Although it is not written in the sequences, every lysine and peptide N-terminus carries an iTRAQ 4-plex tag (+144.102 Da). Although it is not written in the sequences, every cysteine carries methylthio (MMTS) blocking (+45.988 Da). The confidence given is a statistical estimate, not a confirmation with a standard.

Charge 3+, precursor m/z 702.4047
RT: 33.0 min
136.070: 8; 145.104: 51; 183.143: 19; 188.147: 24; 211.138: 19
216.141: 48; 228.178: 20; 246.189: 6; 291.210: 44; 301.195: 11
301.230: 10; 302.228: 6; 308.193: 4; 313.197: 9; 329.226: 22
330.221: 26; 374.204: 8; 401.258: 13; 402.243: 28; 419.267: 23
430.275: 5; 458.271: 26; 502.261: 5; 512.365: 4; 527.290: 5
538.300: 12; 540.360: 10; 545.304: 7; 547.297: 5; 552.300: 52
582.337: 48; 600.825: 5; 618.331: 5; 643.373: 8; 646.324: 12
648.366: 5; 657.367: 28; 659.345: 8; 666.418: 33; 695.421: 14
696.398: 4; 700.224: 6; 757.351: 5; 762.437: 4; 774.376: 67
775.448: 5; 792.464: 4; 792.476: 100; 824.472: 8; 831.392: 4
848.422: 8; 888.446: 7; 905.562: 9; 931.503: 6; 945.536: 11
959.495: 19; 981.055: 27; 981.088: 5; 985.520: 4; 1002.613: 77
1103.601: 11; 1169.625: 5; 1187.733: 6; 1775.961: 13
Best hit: AIESNDGKPLPLYQK
Probability correct: 99%
Mods: only the fixed ones | Elemental formula: C87[13C]9H157N22[15N]3O27 | Theoretical neutral mass: 2104.1894 Da | Error: +1.4 ppm | Share of listed intensity explained: 62% | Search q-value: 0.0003 | Neutral mass: 2104.192 Da | Stretches of unproven order: none
Identified fragments: 291.210 is y1 | 301.230 is a2 | 329.226 is b2 | 374.204 is int(PLY) | 402.243 is y2-17 | 419.267 is y2 | 430.275 is a3 | 458.271 is b3 | 527.290 is b4-18 | 540.360 is int(GKPL) | 545.304 is b4 | 552.300 is b8^2+ | 582.337 is y3 | 600.825 is b9^2+ | 648.366 is b10-18^2+ | 657.367 is b10^2+ | 659.345 is b5 | 666.418 is y9^2+ | 695.421 is y4 | 696.398 is precursor-18^3+ | 757.351 is b6-17 | 762.437 is b12^2+ | 774.376 is b6 | 775.448 is y5-17 | 792.476 is y5 | 824.472 is y12^2+ | 831.392 is b7 | 905.562 is y6 | 945.536 is y14^2+ | 1002.613 is y7 | 1103.601 is b8

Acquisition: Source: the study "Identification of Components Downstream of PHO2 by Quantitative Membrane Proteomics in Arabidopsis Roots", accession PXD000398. The sample under study is from Arabidopsis thaliana. Recorded for this sample: material: root; fraction: SCX fraction 48. Protease: trypsin. Recorded on TripleTOF 5600.